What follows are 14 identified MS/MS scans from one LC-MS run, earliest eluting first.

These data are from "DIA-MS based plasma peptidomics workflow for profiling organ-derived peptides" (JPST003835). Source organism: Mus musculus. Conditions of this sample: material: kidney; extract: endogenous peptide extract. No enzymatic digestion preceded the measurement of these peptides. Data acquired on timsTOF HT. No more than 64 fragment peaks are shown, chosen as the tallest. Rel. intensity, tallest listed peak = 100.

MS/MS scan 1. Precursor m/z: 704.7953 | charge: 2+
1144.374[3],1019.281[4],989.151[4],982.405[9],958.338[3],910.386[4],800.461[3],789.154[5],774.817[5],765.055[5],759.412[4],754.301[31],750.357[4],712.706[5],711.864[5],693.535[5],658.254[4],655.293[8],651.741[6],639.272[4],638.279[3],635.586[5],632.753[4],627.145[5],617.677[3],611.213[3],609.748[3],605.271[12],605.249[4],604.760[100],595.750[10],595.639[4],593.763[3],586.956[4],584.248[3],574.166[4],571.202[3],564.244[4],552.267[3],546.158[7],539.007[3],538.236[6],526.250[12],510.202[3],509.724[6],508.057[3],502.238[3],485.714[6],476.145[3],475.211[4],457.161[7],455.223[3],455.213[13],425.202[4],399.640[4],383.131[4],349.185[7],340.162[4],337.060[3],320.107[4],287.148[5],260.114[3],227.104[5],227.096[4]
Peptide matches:
#1 AEPEVEPEAHEGD 0.99
Precursor mass error: -2.1 ppm
Bonds covered: 7 of 12
Interpreted peaks: 320.107 = y3, 457.161 = y4, 754.301 = y7, 982.405 = y9, 604.760 = y11^2, 526.250 = b5, 655.293 = b6, 638.279 = b12^2, 510.202 = y5-H2O, 595.750 = y11-H2O^2, 227.104 = internal EP, 455.213 = internal EPEV, 552.267 = internal PEVEP, 564.244 = internal PEAHE

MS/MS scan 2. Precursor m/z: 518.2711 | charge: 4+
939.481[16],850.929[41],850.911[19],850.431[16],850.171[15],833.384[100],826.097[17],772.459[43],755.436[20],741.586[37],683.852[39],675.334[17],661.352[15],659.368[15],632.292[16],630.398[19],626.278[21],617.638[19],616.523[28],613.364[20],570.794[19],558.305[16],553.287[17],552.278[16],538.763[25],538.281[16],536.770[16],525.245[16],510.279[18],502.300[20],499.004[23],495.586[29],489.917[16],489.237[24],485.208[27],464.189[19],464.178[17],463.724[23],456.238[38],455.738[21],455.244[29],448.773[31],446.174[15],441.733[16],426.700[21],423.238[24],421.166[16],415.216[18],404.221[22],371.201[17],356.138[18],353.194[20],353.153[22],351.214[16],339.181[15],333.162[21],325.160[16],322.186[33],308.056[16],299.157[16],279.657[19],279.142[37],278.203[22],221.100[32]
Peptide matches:
#1 AIHTYTQAGSHMAAKGKANL 0.90
Precursor mass error: +3.7 ppm
Bonds covered: 7 of 19
Interpreted peaks: 502.300 = y5, 630.398 = y6, 351.214 = y7^2, 772.459 = y8, 495.586 = y15^3, 322.186 = b3, 423.238 = b4, 613.364 = y6-NH3, 755.436 = y8-NH3, 683.852 = y14-NH3^2, 463.724 = b9-NH3^2

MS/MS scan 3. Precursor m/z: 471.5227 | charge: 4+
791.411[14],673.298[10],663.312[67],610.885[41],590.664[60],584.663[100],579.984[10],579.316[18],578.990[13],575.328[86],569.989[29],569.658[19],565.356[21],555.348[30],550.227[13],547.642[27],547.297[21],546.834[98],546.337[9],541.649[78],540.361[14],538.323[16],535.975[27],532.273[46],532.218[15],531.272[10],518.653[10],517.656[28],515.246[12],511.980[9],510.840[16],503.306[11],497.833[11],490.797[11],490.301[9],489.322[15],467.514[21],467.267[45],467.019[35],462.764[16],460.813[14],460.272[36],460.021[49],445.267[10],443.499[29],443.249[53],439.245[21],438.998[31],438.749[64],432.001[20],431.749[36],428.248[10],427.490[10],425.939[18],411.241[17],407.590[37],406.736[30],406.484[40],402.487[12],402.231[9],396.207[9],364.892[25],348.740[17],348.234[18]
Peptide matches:
#1 IGRLVRPKGDKMRDEL 0.99
Precursor mass error: +2.4 ppm
Bonds covered: 10 of 15
Interpreted peaks: 532.273 = y4, 663.312 = y5, 791.411 = y6, 396.207 = y6^2, 590.664 = y15^3, 443.249 = y15^4, 348.234 = b6^2, 460.813 = b8^2, 489.322 = b9^2, 546.834 = b10^2, 364.892 = b10^3, 610.885 = b11^2, 407.590 = b11^3, 503.306 = b13^3, 541.649 = b14^3, 584.663 = b15^3, 515.246 = y4-NH3, 538.323 = b10-NH3^2, 467.019 = prec-H2O^4, 467.267 = prec-NH3^4, 531.272 = internal DKMR, 532.218 = internal MRDE, 443.499 = y15^4 isotope, 467.514 = prec-NH3^4 isotope

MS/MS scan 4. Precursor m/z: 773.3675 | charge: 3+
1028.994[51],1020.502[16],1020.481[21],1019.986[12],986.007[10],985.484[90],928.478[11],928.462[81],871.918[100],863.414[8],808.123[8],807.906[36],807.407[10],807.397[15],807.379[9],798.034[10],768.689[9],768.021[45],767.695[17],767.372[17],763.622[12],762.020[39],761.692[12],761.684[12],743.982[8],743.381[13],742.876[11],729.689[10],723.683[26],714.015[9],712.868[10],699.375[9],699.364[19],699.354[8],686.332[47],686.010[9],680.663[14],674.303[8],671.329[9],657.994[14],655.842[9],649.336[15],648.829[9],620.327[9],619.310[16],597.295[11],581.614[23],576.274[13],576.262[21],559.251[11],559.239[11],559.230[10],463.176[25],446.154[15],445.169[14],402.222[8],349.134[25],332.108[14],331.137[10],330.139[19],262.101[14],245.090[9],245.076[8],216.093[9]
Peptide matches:
#1 SPRPALARSASSDTSEELNSQD 0.90
Precursor mass error: +1.1 ppm
Bonds covered: 8 of 21
Interpreted peaks: 262.101 = y2, 349.134 = y3, 463.176 = y4, 576.262 = y5, 648.829 = b13^2, 699.364 = b14^2, 742.876 = b15^2, 807.397 = b16^2, 871.918 = b17^2, 928.462 = b18^2, 985.484 = b19^2, 1028.994 = b20^2, 245.076 = y2-NH3, 332.108 = y3-NH3, 445.169 = y4-H2O, 446.154 = y4-NH3, 559.239 = y5-NH3, 863.414 = b17-NH3^2, 1019.986 = b20-H2O^2, 1020.481 = b20-NH3^2, 767.372 = prec-H2O^3, 767.695 = prec-NH3^3, 330.139 = internal NSQ, 743.381 = b15^2 isotope

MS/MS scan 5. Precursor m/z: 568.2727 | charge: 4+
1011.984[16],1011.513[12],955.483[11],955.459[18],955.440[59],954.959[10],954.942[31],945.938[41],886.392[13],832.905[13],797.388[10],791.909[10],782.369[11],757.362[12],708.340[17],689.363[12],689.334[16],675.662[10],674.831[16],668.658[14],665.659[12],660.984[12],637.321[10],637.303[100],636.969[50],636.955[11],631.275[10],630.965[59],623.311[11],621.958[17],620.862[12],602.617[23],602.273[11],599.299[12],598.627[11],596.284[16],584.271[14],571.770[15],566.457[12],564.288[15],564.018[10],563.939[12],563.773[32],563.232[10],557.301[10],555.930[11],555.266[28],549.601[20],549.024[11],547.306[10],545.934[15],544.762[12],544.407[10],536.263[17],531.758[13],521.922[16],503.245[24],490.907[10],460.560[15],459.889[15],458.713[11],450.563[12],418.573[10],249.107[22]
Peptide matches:
#1 [Acetyl]-ADERKDEGKAPHWTSASLTE 0.90
Precursor mass error: +0.3 ppm
Bonds covered: 9 of 19
Interpreted peaks: 249.107 = y2, 708.340 = y7, 757.362 = b6, 886.392 = b7, 536.263 = b9^2, 571.770 = b10^2, 555.266 = b14^3, 584.271 = b15^3, 954.942 = b17^2, 636.969 = b17^3, 945.938 = b17-H2O^2, 563.773 = prec-H2O^4, 564.018 = prec-NH3^4, 637.303 = b17^3 isotope, 955.440 = b17^2 isotope

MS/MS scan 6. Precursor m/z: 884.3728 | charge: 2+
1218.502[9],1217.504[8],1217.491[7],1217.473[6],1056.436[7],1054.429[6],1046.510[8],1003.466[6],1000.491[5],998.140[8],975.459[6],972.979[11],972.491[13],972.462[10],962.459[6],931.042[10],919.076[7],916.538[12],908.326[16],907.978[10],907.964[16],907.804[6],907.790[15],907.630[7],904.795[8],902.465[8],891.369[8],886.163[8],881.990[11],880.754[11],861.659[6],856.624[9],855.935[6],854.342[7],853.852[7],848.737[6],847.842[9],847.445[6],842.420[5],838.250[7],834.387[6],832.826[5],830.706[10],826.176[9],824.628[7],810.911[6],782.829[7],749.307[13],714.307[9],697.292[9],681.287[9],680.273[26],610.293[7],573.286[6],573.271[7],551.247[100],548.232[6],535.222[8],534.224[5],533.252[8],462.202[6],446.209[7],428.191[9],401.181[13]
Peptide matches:
#1 HDNQGGAPNYYPNSFS 0.90
Precursor mass error: +1.5 ppm
Bonds covered: 4 of 15
Interpreted peaks: 551.247 = y5, 714.307 = y6, 680.273 = b7, 891.369 = b9, 1054.429 = b10, 1217.491 = b11, 749.307 = b14-H2O^2, 1218.502 = b11 isotope

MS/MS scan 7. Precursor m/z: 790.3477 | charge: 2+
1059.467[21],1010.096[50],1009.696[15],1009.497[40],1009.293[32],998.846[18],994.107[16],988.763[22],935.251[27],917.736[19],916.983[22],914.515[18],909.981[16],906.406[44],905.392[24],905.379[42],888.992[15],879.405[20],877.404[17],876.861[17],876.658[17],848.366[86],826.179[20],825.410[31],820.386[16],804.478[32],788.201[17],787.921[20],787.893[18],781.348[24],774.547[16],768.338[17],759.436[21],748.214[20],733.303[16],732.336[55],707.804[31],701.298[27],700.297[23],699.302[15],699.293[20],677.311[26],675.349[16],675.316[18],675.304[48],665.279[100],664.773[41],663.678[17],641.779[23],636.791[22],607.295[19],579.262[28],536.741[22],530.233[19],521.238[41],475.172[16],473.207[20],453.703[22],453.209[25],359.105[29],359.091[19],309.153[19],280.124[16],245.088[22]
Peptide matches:
#1 DSRGGGGNFGPGPGSNF 0.99
Precursor mass error: -0.2 ppm
Bonds covered: 8 of 16
Interpreted peaks: 280.124 = y2, 521.238 = y5, 675.304 = y7, 732.336 = y8, 879.405 = y9, 473.207 = b5, 530.233 = b6, 701.298 = b8, 848.366 = b9, 905.392 = b10, 1059.467 = b12, 707.804 = b16^2, 641.779 = b15-H2O^2, 699.293 = b16-NH3^2, 781.348 = prec-H2O^2

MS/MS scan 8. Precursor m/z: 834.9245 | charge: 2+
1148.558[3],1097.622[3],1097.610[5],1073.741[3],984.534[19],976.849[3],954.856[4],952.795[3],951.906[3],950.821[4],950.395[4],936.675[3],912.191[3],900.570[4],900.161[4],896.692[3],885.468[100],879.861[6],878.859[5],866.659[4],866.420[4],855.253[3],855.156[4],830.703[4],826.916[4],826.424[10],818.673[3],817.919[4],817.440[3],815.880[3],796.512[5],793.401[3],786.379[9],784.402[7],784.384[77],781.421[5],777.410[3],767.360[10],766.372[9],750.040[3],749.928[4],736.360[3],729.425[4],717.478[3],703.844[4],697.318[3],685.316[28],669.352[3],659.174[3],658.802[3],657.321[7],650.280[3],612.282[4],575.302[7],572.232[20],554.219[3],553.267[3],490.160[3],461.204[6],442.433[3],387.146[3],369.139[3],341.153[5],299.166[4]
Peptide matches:
#1 DPSSGQLVPGGVVEEAK 0.90
Precursor mass error: -1.3 ppm
Bonds covered: 6 of 16
Interpreted peaks: 575.302 = y5, 885.468 = y9, 984.534 = y10, 1097.622 = y11, 777.410 = y16^2, 387.146 = b4, 572.232 = b6, 685.316 = b7, 784.384 = b8, 369.139 = b4-H2O, 554.219 = b6-H2O, 766.372 = b8-H2O, 767.360 = b8-NH3, 657.321 = a7

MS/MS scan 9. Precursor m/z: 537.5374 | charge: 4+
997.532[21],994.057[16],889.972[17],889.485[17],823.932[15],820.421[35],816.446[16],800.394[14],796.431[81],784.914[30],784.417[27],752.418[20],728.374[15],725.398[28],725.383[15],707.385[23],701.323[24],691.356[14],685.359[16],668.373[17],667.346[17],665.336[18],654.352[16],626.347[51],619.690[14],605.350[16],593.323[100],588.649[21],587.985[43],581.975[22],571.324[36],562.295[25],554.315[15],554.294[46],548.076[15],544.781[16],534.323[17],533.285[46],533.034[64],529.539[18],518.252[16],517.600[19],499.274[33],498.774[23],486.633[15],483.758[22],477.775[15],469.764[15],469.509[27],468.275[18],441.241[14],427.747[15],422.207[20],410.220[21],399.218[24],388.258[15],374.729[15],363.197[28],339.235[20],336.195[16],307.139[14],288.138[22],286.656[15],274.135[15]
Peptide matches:
#1 QGSPPLKEWQSLAGPHSSKL 0.90
Precursor mass error: +1.6 ppm
Bonds covered: 8 of 19
Interpreted peaks: 571.324 = y5, 668.373 = y6, 725.398 = y7, 363.197 = y7^2, 796.431 = y8, 498.774 = y10^2, 784.417 = y14^2, 889.485 = y16^2, 593.323 = y16^3, 469.509 = y17^4, 554.294 = y5-NH3, 707.385 = y7-H2O, 562.295 = b6-H2O, 820.421 = b8-NH3, 410.220 = b8-H2O^2, 667.346 = b12-H2O^2, 533.034 = prec-H2O^4, 533.285 = prec-NH3^4, 469.764 = y17^4 isotope, 784.914 = y14^2 isotope

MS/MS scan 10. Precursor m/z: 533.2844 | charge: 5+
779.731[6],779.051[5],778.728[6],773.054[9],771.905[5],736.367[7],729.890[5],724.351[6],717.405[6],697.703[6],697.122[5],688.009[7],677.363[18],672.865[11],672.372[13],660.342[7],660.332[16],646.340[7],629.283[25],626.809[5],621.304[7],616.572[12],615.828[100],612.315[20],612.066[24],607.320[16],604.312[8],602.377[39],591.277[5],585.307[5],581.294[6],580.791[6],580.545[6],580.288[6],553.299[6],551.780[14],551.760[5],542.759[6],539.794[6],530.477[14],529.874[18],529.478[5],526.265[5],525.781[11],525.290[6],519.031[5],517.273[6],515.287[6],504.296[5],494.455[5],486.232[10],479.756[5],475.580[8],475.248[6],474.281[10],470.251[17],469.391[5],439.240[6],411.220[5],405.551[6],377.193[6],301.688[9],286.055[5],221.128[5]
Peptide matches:
#1 SLKDEDRIFTNLYGRHDWRLK 0.90
Precursor mass error: +3.0 ppm
Bonds covered: 5 of 20
Interpreted peaks: 602.377 = y4, 301.688 = y4^2, 717.405 = y5, 615.828 = y9^2, 672.372 = y10^2, 778.728 = y18^3, 660.332 = b11^2, 525.290 = y8-H2O^2, 525.781 = y8-NH3^2, 607.320 = y9-NH3^2, 470.251 = b8-H2O^2, 529.874 = prec-NH3^5, 377.193 = internal YGR

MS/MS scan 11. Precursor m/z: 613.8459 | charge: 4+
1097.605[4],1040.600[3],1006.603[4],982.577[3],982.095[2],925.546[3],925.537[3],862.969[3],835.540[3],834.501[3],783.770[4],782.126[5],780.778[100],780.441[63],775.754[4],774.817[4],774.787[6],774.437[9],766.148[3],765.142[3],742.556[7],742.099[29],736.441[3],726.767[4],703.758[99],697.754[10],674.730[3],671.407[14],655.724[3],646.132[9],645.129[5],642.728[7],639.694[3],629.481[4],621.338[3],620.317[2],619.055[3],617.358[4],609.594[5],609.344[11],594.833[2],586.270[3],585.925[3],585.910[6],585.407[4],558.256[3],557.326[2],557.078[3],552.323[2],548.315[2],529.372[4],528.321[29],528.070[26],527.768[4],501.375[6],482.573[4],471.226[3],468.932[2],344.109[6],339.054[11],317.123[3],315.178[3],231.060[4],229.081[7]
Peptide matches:
#1 [Acetyl]-ADDPSAADRNVEIWKIKKLIK 0.90
Precursor mass error: +2.4 ppm
Bonds covered: 7 of 20
Interpreted peaks: 501.375 = y4, 742.556 = y6, 585.407 = y9^2, 1006.603 = y17^2, 671.407 = y17^3, 703.758 = y18^3, 528.070 = y18^4, 742.099 = y19^3, 780.441 = y20^3, 229.081 = b2, 344.109 = b3, 609.344 = prec-H2O^4, 609.594 = prec-NH3^4, 231.060 = internal DD, 528.321 = y18^4 isotope, 585.910 = y9^2 isotope, 780.778 = y20^3 isotope

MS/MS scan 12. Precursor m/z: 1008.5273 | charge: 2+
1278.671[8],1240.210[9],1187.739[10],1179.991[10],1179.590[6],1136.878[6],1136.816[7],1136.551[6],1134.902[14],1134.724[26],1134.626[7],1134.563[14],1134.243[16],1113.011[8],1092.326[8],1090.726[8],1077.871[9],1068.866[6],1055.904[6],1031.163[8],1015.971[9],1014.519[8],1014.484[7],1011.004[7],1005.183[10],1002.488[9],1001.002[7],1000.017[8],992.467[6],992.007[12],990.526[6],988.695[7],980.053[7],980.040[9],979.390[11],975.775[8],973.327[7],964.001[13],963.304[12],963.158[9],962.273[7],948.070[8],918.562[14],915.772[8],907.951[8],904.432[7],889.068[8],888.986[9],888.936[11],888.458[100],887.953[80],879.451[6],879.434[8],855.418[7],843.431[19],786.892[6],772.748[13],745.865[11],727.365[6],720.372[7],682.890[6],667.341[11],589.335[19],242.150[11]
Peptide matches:
#1 LQPVDNSTISLQMGTNKVA 0.90
Precursor mass error: +2.1 ppm
Bonds covered: 6 of 18
Interpreted peaks: 589.335 = y6, 720.372 = y7, 887.953 = y17^2, 242.150 = b2, 667.341 = b6, 855.418 = b8, 964.001 = b18^2, 879.434 = y17-NH3^2, 1278.671 = b12-H2O, 1000.017 = prec-NH3^2, 888.458 = y17^2 isotope

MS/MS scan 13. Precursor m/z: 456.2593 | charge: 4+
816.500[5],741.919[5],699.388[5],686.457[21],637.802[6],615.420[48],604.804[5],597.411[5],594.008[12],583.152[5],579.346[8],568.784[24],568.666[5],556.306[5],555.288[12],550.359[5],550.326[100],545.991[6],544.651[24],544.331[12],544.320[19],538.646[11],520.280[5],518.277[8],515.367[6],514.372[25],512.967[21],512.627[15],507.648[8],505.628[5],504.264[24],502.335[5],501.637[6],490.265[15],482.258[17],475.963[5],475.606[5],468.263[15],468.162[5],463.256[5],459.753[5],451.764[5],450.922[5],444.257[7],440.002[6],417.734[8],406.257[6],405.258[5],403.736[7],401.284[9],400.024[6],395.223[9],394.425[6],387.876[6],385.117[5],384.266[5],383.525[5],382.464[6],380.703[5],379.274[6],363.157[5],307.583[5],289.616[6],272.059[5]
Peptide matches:
#1 [Acetyl]-MEALRRAHEATLRLL 0.90
Precursor mass error: +2.1 ppm
Bonds covered: 6 of 14
Interpreted peaks: 401.284 = y3, 514.372 = y4, 615.420 = y5, 686.457 = y6, 550.326 = y14^3, 504.264 = b8^2, 568.784 = b9^2, 597.411 = y5-H2O

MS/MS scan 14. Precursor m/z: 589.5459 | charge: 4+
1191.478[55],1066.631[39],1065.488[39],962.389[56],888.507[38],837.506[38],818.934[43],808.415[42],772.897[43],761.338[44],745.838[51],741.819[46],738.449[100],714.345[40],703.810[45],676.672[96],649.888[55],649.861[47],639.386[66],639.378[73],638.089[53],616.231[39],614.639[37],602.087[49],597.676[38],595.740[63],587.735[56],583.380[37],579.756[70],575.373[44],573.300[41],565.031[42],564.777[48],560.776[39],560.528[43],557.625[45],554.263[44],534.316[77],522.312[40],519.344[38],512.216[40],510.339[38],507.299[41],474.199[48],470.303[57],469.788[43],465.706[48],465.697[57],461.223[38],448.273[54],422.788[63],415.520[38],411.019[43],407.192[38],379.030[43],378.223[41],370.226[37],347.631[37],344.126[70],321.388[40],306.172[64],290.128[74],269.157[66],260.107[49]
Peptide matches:
#1 VPMDGSHWFTMQTVVEKLLH 0.99
Precursor mass error: -0.3 ppm
Bonds covered: 11 of 19
Interpreted peaks: 269.157 = y2, 510.339 = y4, 639.386 = y5, 738.449 = y6, 837.506 = y7, 469.788 = y8^2, 1066.631 = y9, 649.861 = y11^2, 676.672 = y17^3, 564.777 = y19^4, 579.756 = b10^2, 565.031 = y19^4 isotope